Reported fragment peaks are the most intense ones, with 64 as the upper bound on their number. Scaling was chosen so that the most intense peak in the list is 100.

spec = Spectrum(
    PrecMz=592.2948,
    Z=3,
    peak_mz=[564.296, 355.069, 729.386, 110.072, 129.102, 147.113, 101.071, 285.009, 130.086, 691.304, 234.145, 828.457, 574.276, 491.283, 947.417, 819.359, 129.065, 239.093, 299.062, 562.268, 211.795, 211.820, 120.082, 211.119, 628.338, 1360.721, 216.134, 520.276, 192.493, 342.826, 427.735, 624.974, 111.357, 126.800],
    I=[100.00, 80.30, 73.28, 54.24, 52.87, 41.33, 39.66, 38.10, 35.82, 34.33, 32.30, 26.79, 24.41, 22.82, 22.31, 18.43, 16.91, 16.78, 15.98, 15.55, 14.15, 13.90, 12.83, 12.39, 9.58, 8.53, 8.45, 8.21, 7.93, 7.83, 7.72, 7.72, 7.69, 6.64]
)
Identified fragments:
* 147.113 = y1
* 234.145 = y2
* 491.283 = y5
* 628.338 = y6
* 729.386 = y7
* 828.457 = y8
* 562.268 = b4
* 691.304 = b5
* 819.359 = b6
* 947.417 = b7
* 574.276 = b9^2
* 129.102 = y1-H2O
* 130.086 = y1-NH3
* 216.134 = y2-H2O
* 101.071 = imm. Q
* 110.072 = imm. H
* 120.082 = imm. F
Proposed peptide: ERFEEQQVTHSGISK [confident]
Mods: none
Precursor error: -1.1 ppm
Explained intensity: 59%
Cleavages seen: 9 of 14
From protein: Putative ring-cleaving dioxygenase MhqA (mhqA, O34689)
Measured neutral mass: 1773.863 Da

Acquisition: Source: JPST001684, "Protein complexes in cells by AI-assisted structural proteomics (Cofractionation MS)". Species: Bacillus subtilis subsp. subtilis str. 168. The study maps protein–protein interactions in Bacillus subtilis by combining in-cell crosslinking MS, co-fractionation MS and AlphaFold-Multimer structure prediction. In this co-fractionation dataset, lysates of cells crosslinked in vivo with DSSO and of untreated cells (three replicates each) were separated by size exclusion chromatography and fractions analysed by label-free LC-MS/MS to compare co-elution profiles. Sample conditions: strain: 168. Digest: trypsin. The data come from Q Exactive.